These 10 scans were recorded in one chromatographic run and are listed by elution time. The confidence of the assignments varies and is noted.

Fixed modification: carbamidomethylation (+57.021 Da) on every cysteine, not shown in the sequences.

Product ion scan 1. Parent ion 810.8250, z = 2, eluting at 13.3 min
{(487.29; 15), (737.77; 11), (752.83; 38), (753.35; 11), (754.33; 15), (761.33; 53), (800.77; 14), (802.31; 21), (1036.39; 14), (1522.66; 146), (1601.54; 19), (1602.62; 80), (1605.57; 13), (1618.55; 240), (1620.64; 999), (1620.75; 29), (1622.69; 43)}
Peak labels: 487.29 = y(4), 737.77 = b(11)++, 1036.39 = b(8)-H3PO4, 802.31 = precursor-NH3++, 1620.64 = precursor
Match: HEY[Phospho]ELNST[Phospho]PDKK
Match probability: 0.30
Alternative assignments: HEY[Phospho]ELNS[Phospho]TPDKK, 0.20; HEYELNS[Phospho]T[Phospho]PDKK, 0.10; other, 0.40
Same sequence; the site is what is uncertain.

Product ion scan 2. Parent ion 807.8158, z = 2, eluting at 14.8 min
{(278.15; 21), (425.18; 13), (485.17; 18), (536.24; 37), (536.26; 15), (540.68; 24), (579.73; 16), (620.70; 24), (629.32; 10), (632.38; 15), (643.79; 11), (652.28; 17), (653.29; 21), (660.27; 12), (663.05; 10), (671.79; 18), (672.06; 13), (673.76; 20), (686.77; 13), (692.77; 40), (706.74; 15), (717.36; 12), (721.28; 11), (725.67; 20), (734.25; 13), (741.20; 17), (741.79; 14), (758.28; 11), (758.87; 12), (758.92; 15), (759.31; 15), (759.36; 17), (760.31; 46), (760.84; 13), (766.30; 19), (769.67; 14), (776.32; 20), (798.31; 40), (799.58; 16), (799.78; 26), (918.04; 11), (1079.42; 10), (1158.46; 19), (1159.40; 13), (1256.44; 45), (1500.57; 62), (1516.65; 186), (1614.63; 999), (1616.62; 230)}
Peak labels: 278.15 = y(2) +MK, 536.24 = y(4) +EE, 766.30 = y(6) +DD, 1159.40 = y(9) +PES[Phospho], 1256.44 = y(10) +P, 692.77 = y(11)++ +K, 425.18 = b(7)++, 1158.46 = y(10)-H3PO4, 579.73 = y(10)-H3PO4++, 643.79 = y(11)-H3PO4++, 1614.63 = precursor
Match: TEKPPES[Phospho]DDEEMK
Match probability: 0.90
Formula: C62H100N15O31PS
Theoretical neutral mass: 1613.6168 Da
Error: +0.2 ppm
From protein: Forkhead box protein N3 (FOXN3, O00409)
Location: 442-454
Organism: Homo sapiens

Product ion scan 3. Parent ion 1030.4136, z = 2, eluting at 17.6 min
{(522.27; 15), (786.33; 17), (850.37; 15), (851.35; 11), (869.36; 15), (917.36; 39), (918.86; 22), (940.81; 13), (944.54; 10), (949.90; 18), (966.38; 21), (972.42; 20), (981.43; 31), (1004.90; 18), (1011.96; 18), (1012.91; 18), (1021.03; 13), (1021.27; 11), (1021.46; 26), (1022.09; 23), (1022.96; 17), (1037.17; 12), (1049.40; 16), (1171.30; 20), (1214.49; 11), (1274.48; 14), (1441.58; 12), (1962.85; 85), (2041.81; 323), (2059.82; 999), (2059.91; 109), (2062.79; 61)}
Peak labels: 522.27 = y(4), 786.33 = y(6) +PS[Phospho], 917.36 = y(15)++, 850.37 = b(8), 981.43 = precursor-H3PO4++, 2059.82 = precursor
Match: EPSAYQSSTRS[Phospho]PS[Phospho]PYSR
Match probability: 0.50
Alternative assignments: EPSAYQSST[Phospho]RSPS[Phospho]PYSR, 0.05; EPSAY[Phospho]QSSTRSPS[Phospho]PYSR, 0.05; EPS[Phospho]AYQSSTRSPS[Phospho]PYSR, 0.05; other, 0.35
Same sequence; the site is what is uncertain.

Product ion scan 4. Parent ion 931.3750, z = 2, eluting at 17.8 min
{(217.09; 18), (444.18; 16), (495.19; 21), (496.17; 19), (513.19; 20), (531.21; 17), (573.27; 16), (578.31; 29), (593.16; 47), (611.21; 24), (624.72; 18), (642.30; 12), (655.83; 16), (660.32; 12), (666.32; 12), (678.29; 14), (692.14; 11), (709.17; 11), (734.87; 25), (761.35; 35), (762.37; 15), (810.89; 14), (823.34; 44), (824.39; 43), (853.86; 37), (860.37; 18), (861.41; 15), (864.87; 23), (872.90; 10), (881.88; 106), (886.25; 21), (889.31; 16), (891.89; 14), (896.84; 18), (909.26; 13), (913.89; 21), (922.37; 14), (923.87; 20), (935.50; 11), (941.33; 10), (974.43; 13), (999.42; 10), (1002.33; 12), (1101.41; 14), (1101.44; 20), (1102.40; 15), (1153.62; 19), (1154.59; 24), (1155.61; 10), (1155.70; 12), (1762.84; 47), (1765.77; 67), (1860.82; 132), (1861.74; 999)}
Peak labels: 573.27 = y(5), 761.35 = y(7) +TS, 823.34 = y(15)++, 217.09 = b(2) +SE, 1002.33 = b(9), 1101.41 = b(10) +V, 642.30 = y(6)-H2O, 922.37 = precursor-H2O++, 1861.74 = precursor
Match: SEASS[Phospho]S[Phospho]PPVVTSSSHSR
Match probability: 0.15
Alternative assignments: SEAS[Phospho]SS[Phospho]PPVVTSSSHSR, 0.15; SEASSS[Phospho]PPVVTS[Phospho]SSHSR, 0.10; SEAS[Phospho]SSPPVVTS[Phospho]SSHSR, 0.10; other, 0.50
Same sequence; the site is what is uncertain.

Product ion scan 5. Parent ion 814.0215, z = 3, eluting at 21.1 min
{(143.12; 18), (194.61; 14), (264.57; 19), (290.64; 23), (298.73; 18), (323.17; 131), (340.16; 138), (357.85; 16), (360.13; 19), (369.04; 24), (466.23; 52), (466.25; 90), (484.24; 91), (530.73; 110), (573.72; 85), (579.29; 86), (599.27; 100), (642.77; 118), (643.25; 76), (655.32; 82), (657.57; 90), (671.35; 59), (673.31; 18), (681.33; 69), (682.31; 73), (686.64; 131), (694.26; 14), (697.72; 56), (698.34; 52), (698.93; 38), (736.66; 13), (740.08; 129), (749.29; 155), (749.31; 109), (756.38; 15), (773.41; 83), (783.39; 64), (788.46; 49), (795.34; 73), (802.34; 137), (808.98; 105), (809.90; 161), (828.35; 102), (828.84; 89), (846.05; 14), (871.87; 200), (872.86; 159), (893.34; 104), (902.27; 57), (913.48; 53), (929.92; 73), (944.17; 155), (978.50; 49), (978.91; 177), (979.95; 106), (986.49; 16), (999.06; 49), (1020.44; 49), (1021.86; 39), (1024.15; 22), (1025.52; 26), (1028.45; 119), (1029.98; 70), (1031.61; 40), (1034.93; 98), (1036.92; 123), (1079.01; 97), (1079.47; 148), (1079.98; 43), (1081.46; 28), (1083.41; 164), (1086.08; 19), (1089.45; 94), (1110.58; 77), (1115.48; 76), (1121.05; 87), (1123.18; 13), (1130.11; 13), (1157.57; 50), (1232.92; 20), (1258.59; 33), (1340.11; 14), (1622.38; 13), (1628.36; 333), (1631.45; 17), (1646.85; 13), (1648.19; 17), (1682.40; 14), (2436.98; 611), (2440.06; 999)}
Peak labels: 795.34 = y(7), 1020.44 = y(9) +PQ, 749.31 = y(13)++, 828.35 = y(15)++ +GT, 871.87 = y(16)++ +S, 978.91 = y(18)++ +DV, 1028.45 = y(19)++ +V, 484.24 = b(5), 599.27 = b(6) +D, 698.34 = b(7) +V, 1089.45 = y(10)-H3PO4, 929.92 = y(18)-H3PO4++, 1029.98 = y(20)-H3PO4++, 466.23 = b(5)-H2O, 2440.06 = precursor
Match: DPATVDVSGTGRPS[Phospho]PQNEGCTSK
Match probability: 0.85
Alternative assignments: other, 0.15
Formula: C94H155N30O42PS
Theoretical neutral mass: 2439.0373 Da
Error: +2.2 ppm
From protein: SUMO-specific isopeptidase USPL1 (USPL1, Q5W0Q7)
Location: 187-209
Organism: Homo sapiens

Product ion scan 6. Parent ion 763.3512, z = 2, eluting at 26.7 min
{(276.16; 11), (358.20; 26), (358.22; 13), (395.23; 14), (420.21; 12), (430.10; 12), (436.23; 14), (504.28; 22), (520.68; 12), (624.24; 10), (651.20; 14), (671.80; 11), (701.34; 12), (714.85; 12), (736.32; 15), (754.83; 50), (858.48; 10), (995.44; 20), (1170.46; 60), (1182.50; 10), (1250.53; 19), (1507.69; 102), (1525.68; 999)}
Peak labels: 276.16 = y(2) +EK, 995.44 = y(7), 1250.53 = b(10), 754.83 = precursor-NH3++, 1525.68 = precursor
Match: KESGELY[Phospho]YSIEK
Match probability: 0.30
Alternative assignments: KESGELYY[Phospho]SIEK, 0.25; KESGELYYS[Phospho]IEK, 0.05; other, 0.40
Same sequence; the site is what is uncertain.

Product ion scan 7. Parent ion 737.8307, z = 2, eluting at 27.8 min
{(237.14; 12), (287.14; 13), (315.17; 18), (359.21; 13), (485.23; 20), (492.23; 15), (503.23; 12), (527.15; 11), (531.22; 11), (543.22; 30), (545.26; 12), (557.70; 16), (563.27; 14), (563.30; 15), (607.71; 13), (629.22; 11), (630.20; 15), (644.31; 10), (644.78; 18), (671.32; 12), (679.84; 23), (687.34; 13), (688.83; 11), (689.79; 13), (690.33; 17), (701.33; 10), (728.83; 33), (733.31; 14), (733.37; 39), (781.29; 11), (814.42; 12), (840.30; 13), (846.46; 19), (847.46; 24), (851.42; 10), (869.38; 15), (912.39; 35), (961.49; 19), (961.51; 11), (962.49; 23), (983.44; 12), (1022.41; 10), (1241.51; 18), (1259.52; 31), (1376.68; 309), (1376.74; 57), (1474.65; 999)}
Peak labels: 492.23 = y(4), 563.27 = y(5) +A, 733.37 = y(7) +GI, 846.46 = y(8) +L, 961.49 = y(9) +D, 1259.52 = y(11) +S[Phospho]M, 912.39 = b(8), 983.44 = b(9) +A, 545.26 = y(5)-H2O, 1241.51 = y(11)-H2O, 531.22 = b(5)-H3PO4, 644.31 = b(6)-H3PO4, 701.33 = b(7)-H3PO4, 781.29 = b(7)-H2O, 814.42 = b(8)-H3PO4, 728.83 = precursor-H2O++, 1474.65 = precursor, 962.49 = y(9) 13C
Match: SKS[Phospho]MDLGIADETK
Match probability: 0.90
Formula: C57H100N15O26PS
Theoretical neutral mass: 1473.6422 Da
Error: +3.1 ppm
From protein: Partitioning defective 3 homolog (PARD3, Q8TEW0)
Location: 850-862
Organism: Homo sapiens

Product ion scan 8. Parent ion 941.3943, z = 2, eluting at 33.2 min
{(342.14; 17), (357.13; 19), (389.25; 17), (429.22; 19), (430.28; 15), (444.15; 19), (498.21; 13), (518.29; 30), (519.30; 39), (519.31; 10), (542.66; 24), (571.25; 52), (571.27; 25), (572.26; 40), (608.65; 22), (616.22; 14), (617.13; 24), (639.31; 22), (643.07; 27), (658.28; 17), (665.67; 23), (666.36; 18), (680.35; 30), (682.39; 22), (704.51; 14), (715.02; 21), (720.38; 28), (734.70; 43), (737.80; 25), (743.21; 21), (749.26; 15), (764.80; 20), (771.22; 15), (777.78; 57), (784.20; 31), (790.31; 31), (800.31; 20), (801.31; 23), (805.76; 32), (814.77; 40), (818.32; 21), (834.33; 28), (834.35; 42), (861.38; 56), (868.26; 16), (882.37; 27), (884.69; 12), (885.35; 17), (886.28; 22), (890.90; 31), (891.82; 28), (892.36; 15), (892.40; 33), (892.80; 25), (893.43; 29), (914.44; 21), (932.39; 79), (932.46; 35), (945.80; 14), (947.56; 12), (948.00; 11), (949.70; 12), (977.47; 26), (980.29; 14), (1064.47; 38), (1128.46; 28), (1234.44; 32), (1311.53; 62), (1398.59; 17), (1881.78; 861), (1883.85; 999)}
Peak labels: 389.25 = y(3) +ITR, 518.29 = y(4) +E, 1064.47 = y(9), 1311.53 = y(11) +SC, 777.78 = y(12)++ +Y[Phospho], 834.33 = y(13)++ +L, 571.25 = b(4), 658.28 = b(5) +S, 818.32 = b(6) +C, 861.38 = y(7)-H2O, 800.31 = b(6)-H2O, 892.40 = precursor-H3PO4++, 932.39 = precursor-H2O++, 1881.78 = precursor
Match: TILY[Phospho]SCGQDDMEITR
Match probability: 0.90
Formula: C74H121N20O31PS2
Theoretical neutral mass: 1880.7686 Da
Error: +2.9 ppm
From protein: Outer kinetochore KNL1 complex subunit KNL1 (KNL1, Q8NG31)
Location: 1142-1156
Organism: Homo sapiens

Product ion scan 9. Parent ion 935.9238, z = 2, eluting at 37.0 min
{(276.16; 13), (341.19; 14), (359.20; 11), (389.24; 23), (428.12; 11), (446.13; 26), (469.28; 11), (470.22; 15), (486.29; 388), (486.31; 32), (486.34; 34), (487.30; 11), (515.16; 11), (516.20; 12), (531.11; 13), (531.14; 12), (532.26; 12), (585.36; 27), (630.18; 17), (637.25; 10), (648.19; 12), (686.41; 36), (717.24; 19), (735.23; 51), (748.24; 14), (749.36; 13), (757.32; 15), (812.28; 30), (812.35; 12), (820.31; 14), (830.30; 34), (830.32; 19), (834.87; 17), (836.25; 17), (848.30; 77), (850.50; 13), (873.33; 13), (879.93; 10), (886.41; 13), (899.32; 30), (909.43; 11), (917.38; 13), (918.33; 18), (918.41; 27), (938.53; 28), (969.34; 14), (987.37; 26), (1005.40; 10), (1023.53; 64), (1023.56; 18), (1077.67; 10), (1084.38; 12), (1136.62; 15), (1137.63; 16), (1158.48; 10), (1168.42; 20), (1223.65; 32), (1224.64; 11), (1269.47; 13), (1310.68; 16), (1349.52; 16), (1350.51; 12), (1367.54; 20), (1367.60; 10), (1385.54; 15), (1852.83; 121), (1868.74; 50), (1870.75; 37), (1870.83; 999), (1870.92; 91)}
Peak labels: 276.16 = y(2) +EK, 389.24 = y(3) +L, 486.29 = y(4) +P, 585.36 = y(5) +V, 686.41 = y(6) +T, 1023.53 = y(9) +SSY, 1136.62 = y(10) +L, 1223.65 = y(11) +S, 1310.68 = y(12) +S, 834.87 = y(14)++ +Y[Phospho]D, 446.13 = b(3) +TTY[Phospho], 648.19 = b(5) +DS, 735.23 = b(6) +S, 848.30 = b(7) +L, 1385.54 = b(12), 428.12 = b(3)-H2O, 630.18 = b(5)-H2O, 830.30 = b(7)-H2O, 1367.54 = b(12)-H2O, 820.31 = a(7), 1870.83 = precursor, 1137.63 = y(10) 13C
Match: TTY[Phospho]DSSLSSYTVPLEK
Match probability: 0.98
Formula: C79H124N17O33P
Theoretical neutral mass: 1869.8285 Da
Error: +2.4 ppm
From protein: Ataxin-2-like protein (ATXN2L, Q8WWM7)
Location: 268-283
Organism: Homo sapiens

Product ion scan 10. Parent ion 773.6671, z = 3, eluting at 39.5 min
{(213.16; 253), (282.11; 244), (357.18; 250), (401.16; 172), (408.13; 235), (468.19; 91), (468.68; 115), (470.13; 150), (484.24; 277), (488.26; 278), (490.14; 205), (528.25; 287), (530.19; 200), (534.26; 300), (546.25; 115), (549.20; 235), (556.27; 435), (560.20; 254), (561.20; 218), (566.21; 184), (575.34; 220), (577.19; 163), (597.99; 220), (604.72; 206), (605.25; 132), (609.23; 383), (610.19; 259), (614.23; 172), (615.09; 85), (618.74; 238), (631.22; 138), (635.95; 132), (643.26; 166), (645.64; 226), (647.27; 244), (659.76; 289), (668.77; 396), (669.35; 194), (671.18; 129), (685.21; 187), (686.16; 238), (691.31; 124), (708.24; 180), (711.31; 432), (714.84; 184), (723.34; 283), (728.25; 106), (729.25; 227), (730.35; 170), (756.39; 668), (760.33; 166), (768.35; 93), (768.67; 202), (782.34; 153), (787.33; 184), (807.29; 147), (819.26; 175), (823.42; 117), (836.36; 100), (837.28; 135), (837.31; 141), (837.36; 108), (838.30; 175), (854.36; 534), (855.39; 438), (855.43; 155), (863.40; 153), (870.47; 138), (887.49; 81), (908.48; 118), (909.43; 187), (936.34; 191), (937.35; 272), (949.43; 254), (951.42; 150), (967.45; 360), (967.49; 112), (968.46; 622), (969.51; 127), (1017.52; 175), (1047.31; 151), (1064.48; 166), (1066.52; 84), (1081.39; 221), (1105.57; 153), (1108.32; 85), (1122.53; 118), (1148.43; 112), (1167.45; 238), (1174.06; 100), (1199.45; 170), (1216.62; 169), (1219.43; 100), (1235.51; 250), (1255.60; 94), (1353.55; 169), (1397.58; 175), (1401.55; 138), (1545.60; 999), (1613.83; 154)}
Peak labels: 854.36 = y(7), 967.45 = y(8) +I, 484.24 = y(8)++, 1066.52 = y(9) +V, 577.19 = b(5), 708.24 = b(6) +M, 837.28 = b(7) +E, 936.34 = b(8) +V, 556.27 = y(5)-H3PO4, 669.35 = y(6)-H3PO4, 756.39 = y(7)-H3PO4, 836.36 = y(7)-H2O, 949.43 = y(8)-H2O, 863.40 = y(15)-NH3++, 819.26 = b(7)-H2O, 1148.43 = b(10)-H2O, 549.20 = a(5), 837.36 = y(7)-H2O 13C
Match: ECSEAMEVETSVISIDS[Phospho]PQK
Match probability: 0.90
Formula: C91H152N23O41PS2
Theoretical neutral mass: 2317.9695 Da
Error: +4.3 ppm
From protein: TP53-binding protein 1 (TP53BP1, Q12888)
Location: 711-730
Organism: Homo sapiens

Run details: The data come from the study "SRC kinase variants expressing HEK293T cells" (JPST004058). Sample source (organism): Homo sapiens. HEK293T cells expressing GFP-fused SRC kinase domain variants were compared with GFP-only control cells. Phosphopeptides were enriched and analysed by phosphoproteomics to study the effects of the variants. Conditions of this sample: strain: HEK293T; material: cell lysate; extract: TiO2 phosphopeptide enrichment. The protease here was trypsin.